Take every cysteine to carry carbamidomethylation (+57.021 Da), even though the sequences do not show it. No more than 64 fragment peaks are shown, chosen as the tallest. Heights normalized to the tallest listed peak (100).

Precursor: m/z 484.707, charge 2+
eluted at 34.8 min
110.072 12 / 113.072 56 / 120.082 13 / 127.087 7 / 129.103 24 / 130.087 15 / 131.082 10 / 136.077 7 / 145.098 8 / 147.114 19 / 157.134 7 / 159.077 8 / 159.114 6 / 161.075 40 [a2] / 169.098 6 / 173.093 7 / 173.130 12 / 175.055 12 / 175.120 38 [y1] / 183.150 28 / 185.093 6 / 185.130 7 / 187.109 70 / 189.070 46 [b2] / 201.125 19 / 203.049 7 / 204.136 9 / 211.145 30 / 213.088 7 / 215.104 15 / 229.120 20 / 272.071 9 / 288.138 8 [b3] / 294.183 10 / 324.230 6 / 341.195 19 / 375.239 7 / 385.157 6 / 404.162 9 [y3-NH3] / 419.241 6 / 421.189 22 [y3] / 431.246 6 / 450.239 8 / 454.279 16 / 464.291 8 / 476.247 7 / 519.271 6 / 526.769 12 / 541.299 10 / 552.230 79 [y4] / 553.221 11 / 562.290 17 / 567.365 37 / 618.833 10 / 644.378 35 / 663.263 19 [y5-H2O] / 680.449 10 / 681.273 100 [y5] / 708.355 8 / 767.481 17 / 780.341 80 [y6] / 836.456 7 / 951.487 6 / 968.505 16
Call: GMVEMMDR (confidence 0.99)
PTMs: none
Monoisotopic mass: 967.3925 Da
Matched intensity: 37%
From protein: Isoleucine--tRNA ligase, mitochondrial (IARS2, Q9NSE4)
Protein positions: 509-516
Taxon: Homo sapiens
Residues whose order the peaks leave open: G1-M2, M6-D7

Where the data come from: The biological source of the sample is Homo sapiens. The fragmentation method was HCD.